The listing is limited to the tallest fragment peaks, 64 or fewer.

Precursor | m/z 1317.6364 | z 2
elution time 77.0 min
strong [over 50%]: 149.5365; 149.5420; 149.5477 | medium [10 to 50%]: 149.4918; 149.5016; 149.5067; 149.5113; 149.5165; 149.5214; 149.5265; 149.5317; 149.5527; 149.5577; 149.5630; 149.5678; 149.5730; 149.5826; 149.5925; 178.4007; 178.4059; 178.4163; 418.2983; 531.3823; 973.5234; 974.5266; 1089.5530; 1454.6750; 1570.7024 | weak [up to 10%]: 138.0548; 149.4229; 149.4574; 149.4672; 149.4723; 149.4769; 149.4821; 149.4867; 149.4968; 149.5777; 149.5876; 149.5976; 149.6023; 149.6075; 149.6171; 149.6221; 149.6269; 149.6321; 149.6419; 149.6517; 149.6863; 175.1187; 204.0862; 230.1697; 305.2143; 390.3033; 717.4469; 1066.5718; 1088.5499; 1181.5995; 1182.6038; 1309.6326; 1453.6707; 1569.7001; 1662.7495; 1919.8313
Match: [TMTpro]-LIGESFDDYSDDVC[Carbamidomethyl]GAVVNVR
Assignment confidence: strong
Mods: a TMTpro tag on the N-terminus and carbamidomethylation on C14 | Elemental formula: C107[13C]7H177N27[15N]2O40S | Error: -0.8 ppm | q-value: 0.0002 | Protein: Eukaryotic translation initiation factor 4E (EIF4E, P06730) | Location: 137-157 | Organism: Homo sapiens | Precursor neutral mass: 2633.258 Da | Specificity: one end was not made by the enzyme | Order not shown by the fragments: G3-E4, S5-D7, Y9-D11, V13-V20
Interpreted peaks:
ion	m/z
b1	418.2983
y9 isotope	974.5266
b2	531.3823
y9	973.5234
b8 isotope	1182.6038
a1	390.3033
y10	1088.5499
b4	717.4469
y1	175.1187
b8	1181.5995
y13	1453.6707
tag ion	305.2143
b7	1066.5718

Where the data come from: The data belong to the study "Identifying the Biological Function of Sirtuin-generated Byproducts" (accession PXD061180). Sample organism: Homo sapiens. Recorded for this sample: strain: HCT116; material: cell lysate; extract: soluble fraction after 48-58 °C heat gradient; multiplexed treatments: water control, O-acetyl-ADP-ribose, ADP-ribose, nicotinamide, NAD, AMP (1 mM each). Digestion protease: trypsin. Note that the data were acquired on Orbitrap Fusion Lumos with HCD fragmentation.